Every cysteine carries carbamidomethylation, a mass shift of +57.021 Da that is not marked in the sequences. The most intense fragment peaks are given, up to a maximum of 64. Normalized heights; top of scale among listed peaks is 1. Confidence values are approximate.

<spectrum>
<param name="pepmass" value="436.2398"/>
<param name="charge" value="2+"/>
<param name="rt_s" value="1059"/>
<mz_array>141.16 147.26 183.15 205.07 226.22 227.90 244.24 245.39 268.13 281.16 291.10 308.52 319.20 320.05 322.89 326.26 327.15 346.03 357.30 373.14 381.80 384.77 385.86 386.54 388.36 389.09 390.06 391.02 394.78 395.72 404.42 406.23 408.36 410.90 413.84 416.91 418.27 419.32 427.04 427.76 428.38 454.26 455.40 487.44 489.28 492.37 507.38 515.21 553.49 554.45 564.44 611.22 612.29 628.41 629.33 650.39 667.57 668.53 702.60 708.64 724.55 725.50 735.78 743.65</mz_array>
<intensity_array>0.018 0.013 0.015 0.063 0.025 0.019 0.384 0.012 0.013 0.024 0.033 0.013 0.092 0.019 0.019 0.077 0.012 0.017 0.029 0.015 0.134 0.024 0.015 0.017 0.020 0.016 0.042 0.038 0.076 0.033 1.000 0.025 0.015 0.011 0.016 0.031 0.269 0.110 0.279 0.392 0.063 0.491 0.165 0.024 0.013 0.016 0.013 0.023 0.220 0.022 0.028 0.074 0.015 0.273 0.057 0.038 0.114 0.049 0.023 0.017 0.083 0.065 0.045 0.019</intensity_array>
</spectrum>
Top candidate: M[Oxidation]GNVPLPK - firm
Modifications: oxidation on M1
Calculated mass: 870.4633 Da
Error: +2.0 ppm
Share of listed intensity explained: 45%
Bonds covered: 7 of 7
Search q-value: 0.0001
Observed mass: 870.465 Da
Stretches of unproven order: none
Assignments: 244.24 y2 +PK | 357.30 y3 +L | 454.26 y4 +P | 553.49 y5 +V | 667.57 y6 +N | 724.55 y7 +G | 205.07 b2 +M[Oxidation]G | 319.20 b3 +N | 418.27 b4 +V | 515.21 b5 +P | 628.41 b6 +L | 725.50 b7 +P | 226.22 y2-H2O | 650.39 y6-NH3 | 455.40 y4 isotope | 554.45 y5 isotope | 629.33 b6 isotope | 668.53 y6 isotope

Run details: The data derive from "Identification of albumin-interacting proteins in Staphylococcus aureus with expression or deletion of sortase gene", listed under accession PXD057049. Sample organism: Staphylococcus aureus. The protease here was trypsin. Instrument and fragmentation method: LTQ Orbitrap Elite, CID. Fragment tolerance: 0.5 m/z.